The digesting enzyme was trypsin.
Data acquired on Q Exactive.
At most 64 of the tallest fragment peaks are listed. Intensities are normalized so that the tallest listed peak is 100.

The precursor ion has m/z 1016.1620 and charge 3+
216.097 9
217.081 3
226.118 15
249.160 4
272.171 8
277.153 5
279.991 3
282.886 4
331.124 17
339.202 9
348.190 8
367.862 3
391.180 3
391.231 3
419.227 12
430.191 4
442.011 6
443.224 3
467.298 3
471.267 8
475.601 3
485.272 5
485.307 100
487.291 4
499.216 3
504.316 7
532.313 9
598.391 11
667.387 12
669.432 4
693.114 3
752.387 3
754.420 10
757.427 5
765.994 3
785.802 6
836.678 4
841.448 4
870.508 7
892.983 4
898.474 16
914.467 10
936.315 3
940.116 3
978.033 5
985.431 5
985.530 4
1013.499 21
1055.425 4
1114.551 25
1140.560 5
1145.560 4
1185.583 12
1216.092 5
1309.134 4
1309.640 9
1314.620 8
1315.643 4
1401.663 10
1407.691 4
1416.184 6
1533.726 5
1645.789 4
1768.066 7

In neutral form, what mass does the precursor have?
3045.464 Da, the result of (m/z minus 1.00728) times 3.

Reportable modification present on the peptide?
Modified: yes (deamidation on N21).

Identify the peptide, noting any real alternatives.
SQDVSVAARPSPSSYLSEATN(deam)GSSPVAQPR
Conf.: 99%
Other candidates: none

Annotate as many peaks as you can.
b2 216.097
y2 272.171
y5-NH3(2+) 277.153
b3 331.124
b4 430.191
y4 471.267
b5-H2O 499.216
y6 667.387
y7 754.420
y8 841.448
y9 898.474
b9 914.467
y10 1013.499
y11 1114.551
y12 1185.583
y24(2+) 1216.092
y26(2+) 1309.134
y26(2+)+i 1309.640
y13 1314.620
y14 1401.663
y28-NH3(2+) 1407.691
y28(2+) 1416.184

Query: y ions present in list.
y2, y4, y6, y7, y8, y9, y10, y11, y12, y13, y14, y24, y26 and y28.

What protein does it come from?
VPS37B subunit of ESCRT-I b (VPS37B, A0A671W6T6), residues 177 to 206.

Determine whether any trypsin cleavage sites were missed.
No missed cleavages.